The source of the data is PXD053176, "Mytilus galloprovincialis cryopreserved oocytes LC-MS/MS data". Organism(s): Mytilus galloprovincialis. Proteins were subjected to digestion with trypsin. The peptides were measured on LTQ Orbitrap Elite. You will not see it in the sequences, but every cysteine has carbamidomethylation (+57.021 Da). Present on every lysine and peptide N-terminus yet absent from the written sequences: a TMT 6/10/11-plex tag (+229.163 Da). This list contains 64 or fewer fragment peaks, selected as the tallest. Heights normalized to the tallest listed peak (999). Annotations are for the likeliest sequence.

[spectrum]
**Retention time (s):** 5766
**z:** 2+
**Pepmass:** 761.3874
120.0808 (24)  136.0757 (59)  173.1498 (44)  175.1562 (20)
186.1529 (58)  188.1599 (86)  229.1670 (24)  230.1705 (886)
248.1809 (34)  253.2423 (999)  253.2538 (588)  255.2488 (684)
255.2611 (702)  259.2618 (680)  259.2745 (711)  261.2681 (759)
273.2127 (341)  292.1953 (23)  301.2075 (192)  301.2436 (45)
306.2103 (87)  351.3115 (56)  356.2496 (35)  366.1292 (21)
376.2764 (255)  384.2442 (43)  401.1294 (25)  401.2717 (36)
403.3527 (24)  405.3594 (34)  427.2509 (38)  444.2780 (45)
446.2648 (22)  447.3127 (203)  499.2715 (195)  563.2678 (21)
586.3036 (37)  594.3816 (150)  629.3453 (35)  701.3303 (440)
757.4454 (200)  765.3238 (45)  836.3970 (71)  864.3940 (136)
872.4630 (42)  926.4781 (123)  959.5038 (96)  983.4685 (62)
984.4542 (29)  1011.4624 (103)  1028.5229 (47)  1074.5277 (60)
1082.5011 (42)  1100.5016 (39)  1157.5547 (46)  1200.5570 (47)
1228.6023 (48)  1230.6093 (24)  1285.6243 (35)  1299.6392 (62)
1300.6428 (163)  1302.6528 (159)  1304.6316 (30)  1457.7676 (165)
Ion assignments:
376.2764 → y1
447.3127 → y2
594.3816 → y3
757.4454 → y4
872.4630 → y5
959.5038 → y6
1074.5277 → y7
301.2075 → b1
563.2678 → b3
765.3238 → b5
384.2442 → b2-64
499.2715 → b3-64
586.3036 → b4-64
701.3303 → b5-64
864.3940 → b6-64
1011.4624 → b7-64
1082.5011 → b8-64
273.2127 → a1
120.0808 → Imm-F
136.0757 → Imm-Y
230.1705 → whole tag
Peptide call: AM[Oxidation]DSDYFAK
Confidence: 0.99
Mods: oxidation on M2
Precursor mass error: +1.0 ppm
Matched intensity: 34%
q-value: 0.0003
Source protein: acetyl-CoA C-acyltransferase (MGAL_10B049419, A0A8B6C1E9)
Observed mass: 1520.760 Da